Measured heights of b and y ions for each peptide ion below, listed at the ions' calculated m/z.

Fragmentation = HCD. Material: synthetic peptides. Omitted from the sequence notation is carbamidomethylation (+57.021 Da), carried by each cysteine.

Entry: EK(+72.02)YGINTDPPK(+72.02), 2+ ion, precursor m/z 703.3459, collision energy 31
219.13/0.11[y1] 316.19/0.47[y2] 330.17/0.12[b2] 372.18/0.01[y6^2] 389.19/0.02[b6^2] 413.24/1.00[y3]
439.72/0.01[b7^2] 493.23/0.04[b3] 528.27/0.01[y4] 550.25/0.05[b4] 629.31/0.01[y5] 663.33/0.05[b5]
743.36/0.01[y6] 777.38/0.01[b6] 878.43/0.01[b7] 913.46/0.01[y8] 993.45/0.02[b8] 1187.56/0.01[b10]

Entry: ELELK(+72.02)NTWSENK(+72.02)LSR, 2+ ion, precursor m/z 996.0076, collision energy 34
175.12/0.56[y1] 243.13/0.28[b2] 262.15/0.15[y2] 372.18/0.39[b3] 375.24/0.11[y3] 575.35/0.05[y4]
689.39/0.20[y5] 818.44/0.12[y6] 905.47/0.61[y7] 1091.55/0.60[y8] 1192.60/0.43[y9] 1306.64/1.00[y10]
1506.75/0.39[y11] 1619.84/0.18[y12] 1748.88/0.06[y13]

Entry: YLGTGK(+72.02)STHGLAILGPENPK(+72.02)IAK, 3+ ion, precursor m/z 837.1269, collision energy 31
147.11/0.24[y1] 218.15/0.19[y2] 277.15/0.60[b2] 331.23/0.10[y3] 334.18/0.12[b3] 371.73/0.01[y6^2]
390.20/0.02[b7^2] 435.22/0.04[b4] 484.77/0.47[y8^2] 492.25/0.71[b5] 531.35/0.04[y4] 537.76/0.05[b10^2]
569.83/0.01[y10^2] 594.31/0.12[b11^2] 628.40/0.47[y5] 629.82/0.30[b12^2] 742.45/0.25[y6] 815.47/0.07[y15^2]
871.49/0.08[y7] 884.47/0.03[b17^2] 909.51/0.03[y17^2] 968.54/0.73[y8] 1017.50/0.01[b9] 1025.56/1.00[y9]
1038.08/0.10[y19^2] 1074.52/0.06[b10] 1088.60/0.05[y20^2] 1117.11/0.26[y21^2] 1138.65/0.32[y10] 1173.66/0.02[y22^2]
1187.61/0.07[b11] 1251.73/0.15[y11] 1258.64/0.35[b12] 1322.77/0.09[y12] 1371.73/0.20[b13] 1435.85/0.02[y13]
1484.81/0.03[b14] 1541.83/0.03[b15]

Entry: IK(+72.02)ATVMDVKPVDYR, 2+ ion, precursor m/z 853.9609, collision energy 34
175.12/0.18[y1] 314.21/0.40[b2] 338.18/1.00[y2] 385.24/0.24[b3] 453.21/0.04[y3] 486.29/0.09[b4]
611.32/0.02[y10^2] 649.33/0.33[y5] 661.84/0.02[y11^2] 777.43/0.12[y6] 797.42/0.04[y13^2] 876.49/0.24[y7]
991.52/0.18[y8] 1122.56/0.37[y9] 1221.63/0.13[y10] 1322.68/0.23[y11] 1369.74/0.03[b12] 1393.71/0.38[y12]
1593.83/0.03[y13]

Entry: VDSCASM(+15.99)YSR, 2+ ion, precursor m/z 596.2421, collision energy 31
175.12/1.00[y1] 215.10/0.21[b2] 262.15/0.05[y2] 302.13/0.07[b3] 425.21/0.06[y3] 445.68/0.01[y7^2]
572.25/0.04[y4] 659.28/0.24[y5] 730.32/0.16[y6] 890.35/0.01[y7] 1017.37/0.01[b9]

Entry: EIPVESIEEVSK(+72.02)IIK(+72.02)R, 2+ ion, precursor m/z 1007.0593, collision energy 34
175.12/0.92[y1] 243.13/1.00[b2] 375.24/0.24[y2] 488.32/0.16[y3] 601.40/0.19[y4] 801.52/0.11[y5]
888.55/0.38[y6] 987.62/0.30[y7] 1116.66/0.36[y8] 1245.70/0.75[y9] 1358.79/0.30[y10] 1445.82/0.48[y11]
1574.86/0.33[y12] 1770.98/0.14[y14]

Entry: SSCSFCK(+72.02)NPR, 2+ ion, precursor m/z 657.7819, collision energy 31
175.07/0.28[b2] 175.12/0.34[y1] 272.17/1.00[y2] 335.10/0.01[b3] 386.21/0.57[y3] 422.13/0.01[b4]
522.20/0.01[b8^2] 586.33/0.61[y4] 893.43/0.01[y6] 1043.39/0.01[b8]

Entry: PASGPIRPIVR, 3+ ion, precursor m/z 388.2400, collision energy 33
169.10/0.10[b2] 175.12/0.40[y1] 242.67/0.01[y4^2] 256.13/0.01[b3] 274.19/0.02[y2] 313.15/0.03[b4]
320.72/0.01[y5^2] 387.27/0.01[y3] 425.78/0.05[y7^2] 454.30/0.11[y8^2] 484.32/0.40[y4] 497.81/0.57[y9^2]
533.33/1.00[y10^2]